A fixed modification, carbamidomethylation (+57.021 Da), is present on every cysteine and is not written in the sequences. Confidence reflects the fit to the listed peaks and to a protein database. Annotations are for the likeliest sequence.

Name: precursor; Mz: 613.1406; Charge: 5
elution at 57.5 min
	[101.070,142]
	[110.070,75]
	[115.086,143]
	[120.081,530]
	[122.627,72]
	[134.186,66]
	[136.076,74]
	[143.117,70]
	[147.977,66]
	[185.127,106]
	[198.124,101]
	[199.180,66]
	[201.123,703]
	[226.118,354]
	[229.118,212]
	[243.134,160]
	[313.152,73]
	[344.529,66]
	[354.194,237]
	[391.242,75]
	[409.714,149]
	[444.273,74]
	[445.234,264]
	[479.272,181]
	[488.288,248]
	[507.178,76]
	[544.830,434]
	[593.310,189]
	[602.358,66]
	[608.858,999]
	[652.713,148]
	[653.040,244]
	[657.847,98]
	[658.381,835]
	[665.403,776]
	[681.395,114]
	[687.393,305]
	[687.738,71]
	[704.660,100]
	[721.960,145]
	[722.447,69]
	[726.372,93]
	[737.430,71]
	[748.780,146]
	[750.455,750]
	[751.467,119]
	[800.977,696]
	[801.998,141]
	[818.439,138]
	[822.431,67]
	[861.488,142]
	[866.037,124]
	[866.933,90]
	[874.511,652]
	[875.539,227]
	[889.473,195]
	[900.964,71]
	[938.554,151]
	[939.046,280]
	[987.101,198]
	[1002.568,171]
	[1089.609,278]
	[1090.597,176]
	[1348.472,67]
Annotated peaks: 488.29 is y8++, 544.83 is y9++, 608.86 is y10++, 665.40 is y11++, 750.46 is y13++, 800.98 is y14++, 874.51 is y15++, 938.55 is y16++, 658.38 is y17+++, 687.39 is y18+++, 748.78 is y20+++, 229.12 is b2+, 593.31 is b5+, 409.71 is b7++, 445.23 is b8++, 657.85 is b12++, 201.12 is a2+, 185.13 is internal-AL, 198.12 is internal-PQ-CO, 226.12 is internal-PQ, 313.15 is internal-SPQ, 101.07 is imm. Q, 110.07 is imm. H, 120.08 is imm. F
Candidate: DIIHNPQALSPQFTGILQLLQSRTSRK, probability 99%
PTMs: none
Formula: C135H225N41O40
Calculated mass: 3060.6833 Da
Precursor error: -5.4 ppm
Cleavages seen: 14 of 26
Protein match: Integrator complex subunit 3 (INTS3, Q68E01)
Location: 274-300
Measured neutral mass: 3060.667 Da

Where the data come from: In terms of species, the sample is from Homo sapiens. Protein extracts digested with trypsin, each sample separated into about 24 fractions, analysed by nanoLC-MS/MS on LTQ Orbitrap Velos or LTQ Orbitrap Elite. Protein cleavage by trypsin. Frag. method: HCD.